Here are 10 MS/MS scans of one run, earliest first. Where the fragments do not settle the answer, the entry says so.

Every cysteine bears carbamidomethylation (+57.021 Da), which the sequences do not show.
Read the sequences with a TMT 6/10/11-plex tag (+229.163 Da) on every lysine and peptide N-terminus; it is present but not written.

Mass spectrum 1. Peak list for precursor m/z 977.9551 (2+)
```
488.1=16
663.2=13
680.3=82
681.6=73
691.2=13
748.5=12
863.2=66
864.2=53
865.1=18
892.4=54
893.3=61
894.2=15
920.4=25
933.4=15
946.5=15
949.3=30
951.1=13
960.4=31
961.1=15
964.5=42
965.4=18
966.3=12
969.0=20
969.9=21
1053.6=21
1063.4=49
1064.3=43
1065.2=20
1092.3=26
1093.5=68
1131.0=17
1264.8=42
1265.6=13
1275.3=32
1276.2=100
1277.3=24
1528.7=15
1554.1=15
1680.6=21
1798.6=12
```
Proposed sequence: ATCEGDTVPDFQETR - 0.99
Formula: C78[13C]4H128N21[15N]O31S
Peaks accounted for: a4 or y5-NH3 (663.2), y5 (680.3), b4 (691.2), b5 (748.5), b6 (863.2), y7 (892.4), b7-H2O (946.5), b7 (964.5), b7 M+1 (965.4), p-H2O++ (969.0), p-NH3++ (969.9), b8 (1063.4), y9 (1092.3), y11 (1264.8), y11 M+1 (1265.6), b10 (1275.3)

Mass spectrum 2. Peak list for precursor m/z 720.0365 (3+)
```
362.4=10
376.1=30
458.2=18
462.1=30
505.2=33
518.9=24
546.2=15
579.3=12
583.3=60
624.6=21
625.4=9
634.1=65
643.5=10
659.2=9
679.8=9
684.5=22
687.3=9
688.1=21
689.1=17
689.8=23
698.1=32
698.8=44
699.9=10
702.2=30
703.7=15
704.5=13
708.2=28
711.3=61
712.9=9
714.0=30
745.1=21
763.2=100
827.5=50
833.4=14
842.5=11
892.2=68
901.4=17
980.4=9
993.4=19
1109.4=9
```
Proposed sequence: LN(+0.98)QHAELETEEEEK - 0.90; alternatively LNQ(+0.98)HAELETEEEEK - 0.05
Localization is not certain.
Formula: C86[13C]8H150N20[15N]2O35
Peaks accounted for, assuming the first: b4++ (362.4), y1 (376.1), b2 (458.2), b6++ (462.1), y2 (505.2), b7++ (518.9), b8++ (583.3), y3 or b9++ (634.1), b10++ (698.8), p-H2O+++ (714.0), y4 (763.2), b12++ (827.5), y5 (892.2), y6 (993.4)

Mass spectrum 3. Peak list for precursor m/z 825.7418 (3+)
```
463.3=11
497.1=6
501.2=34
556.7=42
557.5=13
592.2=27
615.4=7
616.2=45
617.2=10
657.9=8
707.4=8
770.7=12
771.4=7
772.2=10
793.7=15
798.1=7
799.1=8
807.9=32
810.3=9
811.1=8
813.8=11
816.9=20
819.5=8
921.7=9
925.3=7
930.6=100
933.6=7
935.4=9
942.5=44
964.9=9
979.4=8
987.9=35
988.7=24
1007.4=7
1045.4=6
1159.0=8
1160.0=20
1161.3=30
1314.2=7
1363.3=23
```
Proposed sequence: GVDN(+0.98)GRAPDMAPEEVDESK - 0.95
Formula: C97[13C]8H169N25[15N]2O39S
Source protein: Neurabin-2 (Ppp1r9b, Q6R891)
Protein's organism: Mus musculus
Peaks accounted for: y2 (463.3), b3 (501.2), b9++ (556.7), y3 (592.2), b4 (616.2), b4 M+1 (617.2), b11++ (657.9), y4 (707.4), b13++ (770.7), y15++ (930.6), y6 (935.4), b16++ (942.5), y16++ (987.9), b17++ (1007.4), y17++ (1045.4), y8 (1161.3)

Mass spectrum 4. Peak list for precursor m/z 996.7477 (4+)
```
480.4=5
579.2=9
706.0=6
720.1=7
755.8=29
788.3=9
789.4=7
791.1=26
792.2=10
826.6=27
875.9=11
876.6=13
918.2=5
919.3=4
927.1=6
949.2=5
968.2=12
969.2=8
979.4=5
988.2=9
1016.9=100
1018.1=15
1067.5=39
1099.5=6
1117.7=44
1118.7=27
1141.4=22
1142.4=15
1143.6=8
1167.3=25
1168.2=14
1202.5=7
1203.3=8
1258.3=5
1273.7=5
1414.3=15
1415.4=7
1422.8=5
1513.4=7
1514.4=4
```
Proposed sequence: AQEETPQQPEAAAAVTTPVTPAGHSHPETN(+0.98)SNEK - 0.55; alternatively AQEETPQQPEAAAAVTTPVTPAGHSHPETNSN(+0.98)EK - 0.15
Localization is not certain.
Peaks accounted for, assuming the first: y11++ or b12++ (755.8), b5 (788.3), b13++ (791.1), b14++ (826.6), b15++ (875.9), y16++ or b17-H2O++ (968.2), y17++ (1016.9), y18++ (1067.5), y19++ (1117.7), b8 (1141.4), b8 M+1 (1142.4), y20++ (1167.3), y21++ (1202.5), y23++ (1273.7)

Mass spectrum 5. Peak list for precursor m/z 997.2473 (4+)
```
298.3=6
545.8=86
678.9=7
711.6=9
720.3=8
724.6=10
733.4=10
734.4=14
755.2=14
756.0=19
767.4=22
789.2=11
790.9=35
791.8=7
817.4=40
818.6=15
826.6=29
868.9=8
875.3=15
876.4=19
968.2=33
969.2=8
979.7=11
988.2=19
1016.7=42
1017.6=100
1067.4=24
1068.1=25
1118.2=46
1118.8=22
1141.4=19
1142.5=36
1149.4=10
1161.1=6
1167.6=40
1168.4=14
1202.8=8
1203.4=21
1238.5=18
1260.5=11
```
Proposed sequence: not identified

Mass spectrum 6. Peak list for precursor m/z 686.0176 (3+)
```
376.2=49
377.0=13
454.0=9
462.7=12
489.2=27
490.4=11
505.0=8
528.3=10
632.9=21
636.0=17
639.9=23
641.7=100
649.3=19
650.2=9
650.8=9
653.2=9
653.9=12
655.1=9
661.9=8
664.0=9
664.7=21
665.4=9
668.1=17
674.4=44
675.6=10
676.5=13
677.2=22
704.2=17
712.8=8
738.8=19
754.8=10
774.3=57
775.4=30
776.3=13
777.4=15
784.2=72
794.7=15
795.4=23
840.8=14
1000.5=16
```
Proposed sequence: TVNTEPEMM(+15.99)QCLK at M+1 - 0.90; alternatively TVNTEPEM(+15.99)MQCLK at M+1 - 0.10
Localization is not certain.
Formula: C80[13C]8H149N19[15N]2O28S3
Source protein: Kinesin-like protein KIF21A (Kif21a, Q9QXL2)
Protein's organism: Mus musculus
Peaks accounted for, assuming the first: y1 (376.2), y1 M+1 (377.0), y5++ (462.7), y2 (489.2), y2 M+1 (490.4), y6++ (528.3), b9++ (639.9), y8++ (641.7), y3 (649.3), y3 M+1 (650.2), b10++ (704.2), b5 (774.3), b5 M+1 (775.4), y4 (777.4), b11++ (784.2), b12++ (840.8), b7 (1000.5)

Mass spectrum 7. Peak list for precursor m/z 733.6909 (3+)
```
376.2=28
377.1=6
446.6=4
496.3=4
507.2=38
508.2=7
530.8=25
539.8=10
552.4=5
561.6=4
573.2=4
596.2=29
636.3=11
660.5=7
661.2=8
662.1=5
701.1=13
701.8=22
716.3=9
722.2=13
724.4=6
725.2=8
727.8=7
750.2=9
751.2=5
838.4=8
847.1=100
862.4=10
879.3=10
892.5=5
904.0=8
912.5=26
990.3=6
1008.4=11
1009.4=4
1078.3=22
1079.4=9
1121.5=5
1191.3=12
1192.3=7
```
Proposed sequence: DVEM(+15.99)GN(+0.98)SVIEENEMK - 0.95
Formula: C85[13C]8H153N19[15N]2O35S2
Peaks accounted for: y1 (376.2), y1 M+1 (377.1), b6++ (446.6), y2 (507.2), y2 M+1 (508.2), b8-H2O++ (530.8), b8++ (539.8), y7++ (561.6), b3 (573.2), b9++ (596.2), y3 (636.3), b10++ (661.2), b11-H2O++ (716.3), b11++ (725.2), p-H2O+++ (727.8), y4 (750.2), y4 M+1 (751.2), b13++ (847.1), y5-NH3 (862.4), y5 (879.3), b14++ (912.5), y6-H2O (990.3), y6 (1008.4), y6 M+1 (1009.4), b8 (1078.3), b8 M+1 (1079.4), y7 (1121.5), b9 (1191.3), b9 M+1 (1192.3)

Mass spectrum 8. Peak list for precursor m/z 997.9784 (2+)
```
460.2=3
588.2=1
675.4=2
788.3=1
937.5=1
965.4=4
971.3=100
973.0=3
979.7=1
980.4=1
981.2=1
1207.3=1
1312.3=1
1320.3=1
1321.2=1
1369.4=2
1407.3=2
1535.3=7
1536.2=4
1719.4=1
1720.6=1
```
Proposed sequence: YAPNPGGGTYSLQPSPC - 0.90
Formula: C85[13C]4H132N21[15N]O28S
Source protein: Rho GTPase-activating protein 39 (Arhgap39, P59281)
Protein's organism: Mus musculus
Peaks accounted for: y4 (460.2), y5 (588.2), b4 (675.4), y7 (788.3)

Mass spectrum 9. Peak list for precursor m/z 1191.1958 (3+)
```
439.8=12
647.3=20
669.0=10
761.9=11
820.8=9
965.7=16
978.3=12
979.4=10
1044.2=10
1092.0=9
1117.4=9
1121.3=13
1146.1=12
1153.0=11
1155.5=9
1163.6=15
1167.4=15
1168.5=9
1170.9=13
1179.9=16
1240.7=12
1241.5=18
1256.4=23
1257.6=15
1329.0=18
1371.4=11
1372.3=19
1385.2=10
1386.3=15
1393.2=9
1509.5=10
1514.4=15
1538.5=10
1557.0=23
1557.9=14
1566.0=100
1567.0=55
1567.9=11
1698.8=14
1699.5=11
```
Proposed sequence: SQSDPSFLSDSSATSTDAGENPDEMDQTPPAR at M+2 - 0.75; alternatively SQSDPSFLSDSSATSTDAGEN(+0.98)PDEMDQTPPAR at M+1 - 0.15
Either deamidation, or the instrument picked a heavier isotope.
Source protein: Phosphatase and actin regulator 3 (Phactr3, Q8BYK5)
Protein's organism: Mus musculus
Peaks accounted for, assuming the first: b4 or b10++ (647.3), y6 (669.0), y18++ (965.7), b7 (978.3), y9 (1044.2), y11 (1256.4), b13 or y14-H2O (1538.5), b28++ (1566.0)

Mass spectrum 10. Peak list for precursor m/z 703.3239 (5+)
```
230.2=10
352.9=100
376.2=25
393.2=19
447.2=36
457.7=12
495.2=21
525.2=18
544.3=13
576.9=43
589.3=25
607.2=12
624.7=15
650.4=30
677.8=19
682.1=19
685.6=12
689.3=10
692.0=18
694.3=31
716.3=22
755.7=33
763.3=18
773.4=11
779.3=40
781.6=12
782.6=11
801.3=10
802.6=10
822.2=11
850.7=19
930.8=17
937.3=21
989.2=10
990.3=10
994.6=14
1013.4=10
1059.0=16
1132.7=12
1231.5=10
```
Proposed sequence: EGTQASEGYFSQSQEEEFAQSEEPCAK at M+1 - 0.90
Formula: C143[13C]8H225N35[15N]2O57S
Source protein: Drebrin (Dbn1, Q9QXS6)
Protein's organism: Mus musculus
Peaks accounted for: y4++ (352.9), y1 (376.2), y2 (447.2), y7++ (525.2), b9++ (576.9), y8++ or y3-H2O (589.3), y3 (607.2), y9++ (624.7), b10++ (650.4), b5 (716.3), b13++ (801.3), b16++ (994.6), b17++ (1059.0), b18++ (1132.7), y9-NH3 (1231.5)

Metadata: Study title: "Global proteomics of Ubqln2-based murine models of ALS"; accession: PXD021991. The study's record names Homo sapiens and Mus musculus. Conditions of this sample: material: hippocampus; tmt channels: Ubqln2 knockout and wild type littermates mixed; method: TMT10-plex SPS-MS3, Orbitrap Fusion; fraction: 4. Proteolysis: trypsin. Ion dissociation was performed by CID. Fragment masses are of low resolution, good to about 0.5 m/z.